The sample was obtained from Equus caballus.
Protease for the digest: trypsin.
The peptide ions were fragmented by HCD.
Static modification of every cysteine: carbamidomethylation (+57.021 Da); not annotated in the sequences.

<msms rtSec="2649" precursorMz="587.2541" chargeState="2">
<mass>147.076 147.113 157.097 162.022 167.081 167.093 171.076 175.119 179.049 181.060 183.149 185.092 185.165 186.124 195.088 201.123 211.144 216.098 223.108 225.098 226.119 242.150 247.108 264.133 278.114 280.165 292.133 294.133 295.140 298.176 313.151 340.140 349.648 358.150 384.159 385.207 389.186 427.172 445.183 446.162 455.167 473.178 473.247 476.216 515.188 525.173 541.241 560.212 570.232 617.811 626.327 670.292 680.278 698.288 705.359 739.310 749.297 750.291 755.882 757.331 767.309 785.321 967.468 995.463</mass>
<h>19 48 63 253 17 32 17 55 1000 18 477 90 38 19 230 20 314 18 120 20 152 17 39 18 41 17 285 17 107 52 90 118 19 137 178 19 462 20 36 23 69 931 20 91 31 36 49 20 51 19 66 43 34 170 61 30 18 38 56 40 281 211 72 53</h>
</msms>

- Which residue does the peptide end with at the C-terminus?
  C, that is, cysteine.

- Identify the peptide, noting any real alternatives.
  HGYDPQSPLC
Certainty: 99%
Competing matches: none close

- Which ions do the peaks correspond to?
    179.05 y1
  473.18 b4
  183.15 internal PL-CO
  389.19 y3
  211.14 internal PL
  292.13 y2
  767.31 b7-H2O
  195.09 b2
  785.32 b7
  384.16 b7-H2O^2
  698.29 b6
  226.12 internal PQ
  358.15 b3
  340.14 b3-H2O
  295.14 internal PQS-H2O
  476.22 y4
  313.15 internal PQS
  185.09 internal SP
  967.47 a9
  455.17 b4-H2O
  157.10 internal SP-CO
  995.46 b9
  298.18 internal SPL
  570.23 b5
  670.29 a6
  757.33 a7
  445.18 a4
  680.28 b6-H2O
  167.09 a2
  349.65 b6^2
  216.10 internal QS
  167.08 internal SP-H2O
  280.17 internal SPL-H2O

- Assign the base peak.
  The peak at m/z 179.049 is assigned to y1, which represents the last residue (C), charge 1+.

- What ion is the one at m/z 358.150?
  Peak at m/z 358.150, assigned b3: the first 3 residues (HGY), charge 1+.

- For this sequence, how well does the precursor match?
  Compared with the calculated m/z (587.2533), the error amounts to +1.4 ppm.

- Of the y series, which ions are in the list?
  y1, y2, y3 and y4.